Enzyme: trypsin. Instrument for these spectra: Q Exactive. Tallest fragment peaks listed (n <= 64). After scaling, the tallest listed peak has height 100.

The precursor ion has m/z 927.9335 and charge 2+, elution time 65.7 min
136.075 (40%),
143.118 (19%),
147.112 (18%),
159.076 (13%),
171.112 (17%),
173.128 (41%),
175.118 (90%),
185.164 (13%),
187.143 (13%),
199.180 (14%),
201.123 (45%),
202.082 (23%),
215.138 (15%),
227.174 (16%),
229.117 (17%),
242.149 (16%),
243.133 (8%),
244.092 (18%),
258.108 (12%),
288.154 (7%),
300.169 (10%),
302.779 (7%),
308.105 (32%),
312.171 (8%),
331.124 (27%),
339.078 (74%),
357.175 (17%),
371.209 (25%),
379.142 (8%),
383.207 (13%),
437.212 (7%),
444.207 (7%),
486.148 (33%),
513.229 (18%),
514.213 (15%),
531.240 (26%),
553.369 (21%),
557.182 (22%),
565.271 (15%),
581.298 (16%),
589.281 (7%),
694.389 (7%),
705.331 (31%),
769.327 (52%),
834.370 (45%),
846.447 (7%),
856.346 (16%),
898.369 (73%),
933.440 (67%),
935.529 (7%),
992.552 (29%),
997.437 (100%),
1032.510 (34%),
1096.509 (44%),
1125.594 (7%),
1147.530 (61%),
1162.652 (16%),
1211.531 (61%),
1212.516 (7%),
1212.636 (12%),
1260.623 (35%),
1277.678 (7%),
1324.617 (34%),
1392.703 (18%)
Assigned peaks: y1 175.118 | y3 437.212 | y4 565.271 | y6 769.327 | y7 898.369 | y8 997.437 | y9 1096.509 | y10 1211.531 | y11 1324.617 | b2 201.123 | b3 288.154 | b5 531.240 | y6-CH4SO 705.331 | y7-CH4SO 834.370 | y8-CH4SO 933.440 | y9-CH4SO 1032.510 | y10-CH4SO 1147.530 | y11-CH4SO 1260.623 | b5-H2O 513.229 | b5-NH3 514.213 | a2 173.128 | int(SNE) 331.124 | int(NEL) 357.175 | int(LSNE) 444.207
First choice: SLSNELDVVEGM[+15.9949]QFDR
Estimated probability: 99%
Modified residues: oxidation on M12; Molecular formula: C77H123N21O30S; Mass error: +3.2 ppm; Share of listed intensity explained: 58%; Cleavages seen: 11 of 15; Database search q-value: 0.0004